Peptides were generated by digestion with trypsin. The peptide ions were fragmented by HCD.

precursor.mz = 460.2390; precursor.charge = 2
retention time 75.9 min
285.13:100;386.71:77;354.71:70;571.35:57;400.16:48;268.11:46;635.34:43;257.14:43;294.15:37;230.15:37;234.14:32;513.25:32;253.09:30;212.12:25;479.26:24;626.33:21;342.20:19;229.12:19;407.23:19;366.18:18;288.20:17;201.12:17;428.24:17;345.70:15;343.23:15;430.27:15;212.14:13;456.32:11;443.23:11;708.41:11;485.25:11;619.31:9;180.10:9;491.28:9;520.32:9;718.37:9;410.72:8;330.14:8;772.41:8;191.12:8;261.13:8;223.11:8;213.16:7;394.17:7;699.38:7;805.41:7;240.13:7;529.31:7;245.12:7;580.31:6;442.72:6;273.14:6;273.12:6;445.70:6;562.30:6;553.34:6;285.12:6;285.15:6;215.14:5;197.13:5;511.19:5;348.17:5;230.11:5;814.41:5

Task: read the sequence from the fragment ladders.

The precursor appears at m/z 460.2390 with charge 2+; its neutral mass is 918.463 Da.

y series (read from the C-terminus; start 19.018, water plus a proton):
y2 294.15: +275.13 = a gap that may be F + Q, or K + M(+15.99) (this step gives no order)
y3 407.23: +113.08 = L/I
y4 520.32: +113.09 = L/I
y5 635.34: +115.02 = D
y6 772.41: +137.07 = H
From the last y ion to the whole peptide (MH+): 147.06 = F

Stepping through the b ions from the N-terminus, beginning from a proton (1.007):
b2 285.13: +284.12 = a gap that may be F + H (this step gives no order)
b3 400.16: +115.03 = D
b4 513.25: +113.09 = L/I
b5 626.33: +113.08 = L/I
MH+ minus water minus the last b ion: 275.13 = a gap that may be F + Q, or K + M(+15.99) (this step gives no order)

Putting the steps together: FHDLL<gap 275.13>. This is not a full sequence. I and L are not distinguished.

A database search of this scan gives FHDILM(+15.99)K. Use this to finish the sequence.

M(+15.99)K weighs 275.130, for the gap of 275.13.
Whole peptide: calculated 918.463 Da, measured 918.463.

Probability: 98%
Peak annotations:
* 294.15 = y2
* 407.23 = y3
* 520.32 = y4
* 635.34 = y5
* 772.41 = y6
* 386.71 = y6^2
* 285.13 = b2
* 400.16 = b3
* 513.25 = b4
* 626.33 = b5
* 230.15 = y2-64
* 343.23 = y3-64
* 456.32 = y4-64
* 571.35 = y5-64
* 708.41 = y6-64
* 354.71 = y6-64^2
* 257.14 = a2
* 485.25 = a4
* 428.24 = precursor-64^2
* 342.20 = internal-DIL
* 366.18 = internal-HDI
* 479.26 = internal-HDIL